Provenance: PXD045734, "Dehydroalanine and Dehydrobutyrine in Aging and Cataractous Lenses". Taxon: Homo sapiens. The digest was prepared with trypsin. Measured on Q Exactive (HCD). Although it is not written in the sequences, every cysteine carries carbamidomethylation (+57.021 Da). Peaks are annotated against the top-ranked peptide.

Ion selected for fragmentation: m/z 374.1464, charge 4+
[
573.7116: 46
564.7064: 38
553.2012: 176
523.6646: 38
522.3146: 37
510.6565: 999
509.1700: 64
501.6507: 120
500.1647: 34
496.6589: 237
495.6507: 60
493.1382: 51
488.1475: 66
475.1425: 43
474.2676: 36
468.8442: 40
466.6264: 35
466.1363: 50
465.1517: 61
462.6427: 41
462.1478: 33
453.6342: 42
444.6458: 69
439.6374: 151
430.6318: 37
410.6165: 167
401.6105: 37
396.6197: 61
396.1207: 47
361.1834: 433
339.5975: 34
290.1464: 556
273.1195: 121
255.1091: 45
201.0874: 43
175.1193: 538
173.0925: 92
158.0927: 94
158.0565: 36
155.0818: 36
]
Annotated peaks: 158.0927 (y1-NH3); 173.0925 (a2); 175.1193 (y1); 201.0874 (b2); 273.1195 (y2-NH3); 290.1464 (y2); 361.1834 (y3); 474.2676 (y4); 564.7064 (y10-H2O++); 573.7116 (y10++)
Likeliest peptide: AEFSGECSNLADR with a calcium ion in place of two protons (+37.947 Da); the site is not settled
Probability: 90%
Source protein: Beta-crystallin B1 (CRYBB1, P53674); Position in protein: 74-86; Neutral mass: 1492.556 Da